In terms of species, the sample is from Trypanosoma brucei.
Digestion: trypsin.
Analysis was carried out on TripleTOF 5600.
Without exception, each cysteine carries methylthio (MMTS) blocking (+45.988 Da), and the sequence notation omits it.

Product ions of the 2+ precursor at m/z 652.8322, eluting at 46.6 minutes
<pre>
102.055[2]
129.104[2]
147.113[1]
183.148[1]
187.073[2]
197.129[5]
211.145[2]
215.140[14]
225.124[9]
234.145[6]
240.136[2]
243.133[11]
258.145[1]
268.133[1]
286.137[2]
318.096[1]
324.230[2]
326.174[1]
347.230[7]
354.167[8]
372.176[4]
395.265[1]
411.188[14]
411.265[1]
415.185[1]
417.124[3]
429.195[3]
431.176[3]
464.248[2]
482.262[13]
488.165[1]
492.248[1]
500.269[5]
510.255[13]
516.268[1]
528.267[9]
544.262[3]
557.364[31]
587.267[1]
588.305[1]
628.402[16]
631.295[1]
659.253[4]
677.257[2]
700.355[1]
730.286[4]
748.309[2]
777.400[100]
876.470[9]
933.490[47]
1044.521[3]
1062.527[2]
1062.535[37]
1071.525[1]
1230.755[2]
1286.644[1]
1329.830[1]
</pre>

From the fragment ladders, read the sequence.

The precursor ion (m/z 652.8322, charge 2+) has a neutral mass of 1303.650 Da.

y fragments, read from the C-terminus, starting with one water and one proton (19.018):
y1 147.113: +128.095 = K
y2 234.145: +87.032 = S
y3 347.230: +113.085 = L/I
y5 557.364: +210.134 = a mass that would fit L/I + P
y6 628.402: +71.038 = A
y7 777.400: +148.998 = C(+45.99)
y8 876.470: +99.070 = V
y9 933.490: +57.020 = G
y10 1062.535: +129.045 = E
Final y -> MH+: 242.12 = a mass that would fit E + L/I, or K + N

From the N-terminus, the b series, with one proton (1.007) as its origin:
b2 243.133: +242.126 = a mass that would fit E + L/I, or K + N
b3 372.176: +129.043 = E
b4 429.195: +57.019 = G
b5 528.267: +99.072 = V
b6 677.257: +148.990 = C(+45.99)
b7 748.309: +71.052 = A
b(n) 1071.525: +323.216 = a gap that this step does not resolve
Delta mass, final b ion to full peptide (MH+ minus water): 215.12 = a mass that would fit K + S

That gives {242.126}EGVCA{210.134}LSK; these steps do not settle the rest. Any L could be I.

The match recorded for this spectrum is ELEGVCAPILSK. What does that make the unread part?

242.126 Da is EL, whose residues add up to 242.127.
210.134 Da is PI, whose residues add up to 210.137.
Total: 1303.652 Da calculated, 1303.650 Da from the precursor.

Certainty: 99%
Fragment annotation: 102.055 -> a1, 129.104 -> y1-H2O, 147.113 -> y1, 183.148 -> PI-CO internal, 187.073 -> EG internal, 211.145 -> PI internal, 215.140 -> a2, 225.124 -> b2-H2O, 234.145 -> y2, 243.133 -> b2, 268.133 -> EGV-H2O internal, 286.137 -> EGV internal, 318.096 -> CAP internal, 324.230 -> PIL internal, 347.230 -> y3, 354.167 -> b3-H2O, 372.176 -> b3, 395.265 -> APIL internal, 411.188 -> b4-H2O, 411.265 -> PILS internal, 429.195 -> b4, 431.176 -> CAPI internal, 500.269 -> a5, 510.255 -> b5-H2O, 528.267 -> b5, 557.364 -> y5, 588.305 -> y11(2+), 628.402 -> y6, 659.253 -> b6-H2O, 677.257 -> b6, 730.286 -> b7-H2O, 748.309 -> b7, 777.400 -> y7, 876.470 -> y8, 933.490 -> y9, 1044.521 -> y10-H2O, 1062.535 -> y10, 1071.525 -> b10